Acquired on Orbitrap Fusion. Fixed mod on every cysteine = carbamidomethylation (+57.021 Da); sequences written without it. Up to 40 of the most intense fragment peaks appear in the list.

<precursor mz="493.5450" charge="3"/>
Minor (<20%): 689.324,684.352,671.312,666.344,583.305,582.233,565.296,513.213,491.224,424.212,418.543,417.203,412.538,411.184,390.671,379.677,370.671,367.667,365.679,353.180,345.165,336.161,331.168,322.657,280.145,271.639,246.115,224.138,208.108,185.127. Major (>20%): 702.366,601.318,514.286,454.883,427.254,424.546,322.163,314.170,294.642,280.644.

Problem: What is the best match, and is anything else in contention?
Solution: GR[Label:13C(6)15N(4)]ECS[Phospho]PTSSLER[Label:13C(6)15N(4)], probability 0.99

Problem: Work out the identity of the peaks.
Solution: 601.318 y5; 514.286 y4; 702.366 y6; 427.254 y3; 314.170 y2; 185.127 y1; 582.233 b5-H3PO4; 353.180 b3; 583.305 y5-H2O; 417.203 internal-SSLE; 224.138 b2; 513.213 b4; 390.671 b7-H3PO4++; 684.352 y6-H2O

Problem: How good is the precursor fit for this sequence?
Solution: With a calculated m/z of 493.5451, the error comes to -0.3 ppm.

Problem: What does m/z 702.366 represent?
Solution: The ion y6 accounts for m/z 702.366: the last 6 residues (TSSLER), charge 1+.